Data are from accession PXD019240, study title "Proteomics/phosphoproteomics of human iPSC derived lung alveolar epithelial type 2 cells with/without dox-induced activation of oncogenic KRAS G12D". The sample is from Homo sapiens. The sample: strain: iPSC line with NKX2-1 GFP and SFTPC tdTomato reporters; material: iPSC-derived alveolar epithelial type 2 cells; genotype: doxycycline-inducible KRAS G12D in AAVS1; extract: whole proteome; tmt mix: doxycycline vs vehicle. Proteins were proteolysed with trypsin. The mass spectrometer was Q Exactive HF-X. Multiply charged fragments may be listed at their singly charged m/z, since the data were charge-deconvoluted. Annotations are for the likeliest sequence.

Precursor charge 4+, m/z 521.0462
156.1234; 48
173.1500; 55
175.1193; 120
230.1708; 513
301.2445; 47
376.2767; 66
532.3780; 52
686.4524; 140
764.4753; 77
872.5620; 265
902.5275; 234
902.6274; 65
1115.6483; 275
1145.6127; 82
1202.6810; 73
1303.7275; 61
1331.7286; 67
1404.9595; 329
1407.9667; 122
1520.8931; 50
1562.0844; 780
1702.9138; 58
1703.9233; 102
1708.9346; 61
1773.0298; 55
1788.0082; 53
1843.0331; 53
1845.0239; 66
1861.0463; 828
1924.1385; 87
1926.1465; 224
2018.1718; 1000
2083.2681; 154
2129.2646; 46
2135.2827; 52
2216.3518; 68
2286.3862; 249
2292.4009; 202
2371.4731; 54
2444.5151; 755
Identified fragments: 230.1708 [whole tag] | 1115.6483 [b6] | 872.5620 [b4] | 902.5275 [y6-CH4SO] | 686.4524 [y4-CH4SO] | 175.1193 [y1] | 1145.6127 [y8-CH4SO] | 1202.6810 [b7] | 1331.7286 [b8] | 1303.7275 [a8] | 532.3780 [y2] | 301.2445 [a1]
Putative peptide: [+229.1629]-VK[+229.1629]ADQDSEAM[+15.9949]K[+229.1629]R
How sure: 90%
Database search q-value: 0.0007
Protein: Talin-1 (TLN1, Q9Y490)
Residues: 2444-2455
Measured neutral mass: 2080.156 Da